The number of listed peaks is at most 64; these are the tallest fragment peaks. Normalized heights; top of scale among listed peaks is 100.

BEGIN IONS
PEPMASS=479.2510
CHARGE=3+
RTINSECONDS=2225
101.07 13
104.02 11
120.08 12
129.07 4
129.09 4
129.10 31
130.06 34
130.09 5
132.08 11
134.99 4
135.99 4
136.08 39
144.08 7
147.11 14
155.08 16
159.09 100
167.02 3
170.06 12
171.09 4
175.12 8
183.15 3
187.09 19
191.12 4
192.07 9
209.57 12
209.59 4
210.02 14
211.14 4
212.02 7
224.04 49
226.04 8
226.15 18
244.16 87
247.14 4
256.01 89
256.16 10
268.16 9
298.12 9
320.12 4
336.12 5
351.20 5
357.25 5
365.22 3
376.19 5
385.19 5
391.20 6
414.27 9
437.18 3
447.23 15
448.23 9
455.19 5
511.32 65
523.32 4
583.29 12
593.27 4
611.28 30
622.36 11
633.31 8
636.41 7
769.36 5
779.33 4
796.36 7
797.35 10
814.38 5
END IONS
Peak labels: 147.11 (y1), 244.16 (y2), 357.25 (y3), 414.27 (y4), 511.32 (y5), 256.16 (y5^2), 391.20 (b3), 611.28 (b5), 797.35 (b6), 129.10 (y1-H2O), 130.09 (y1-NH3), 226.15 (y2-H2O), 622.36 (y6-NH3), 593.27 (b5-H2O), 583.29 (a5), 769.36 (a6), 155.08 (PG internal), 183.15 (LP-CO internal), 211.14 (LP internal), 268.16 (PGL internal), 320.12 (FDG internal), 336.12 (DGY internal), 365.22 (PGLP internal), 101.07 (imm. Q), 120.08 (imm. F), 136.08 (imm. Y), 159.09 (imm. W)
Proposed peptides: {"KFDGYWQPGLPK": "99%"}
Modifications: none
Monoisotopic mass: 1434.7296 Da
Intensity explained: 56%
Backbone bonds with an ion: 8 of 11
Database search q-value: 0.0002
Observed mass: 1434.731 Da
Order not shown by the fragments: K1-D3, G4-Y5

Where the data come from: Enzyme used for proteolysis: trypsin. Data were collected on Q Exactive HF.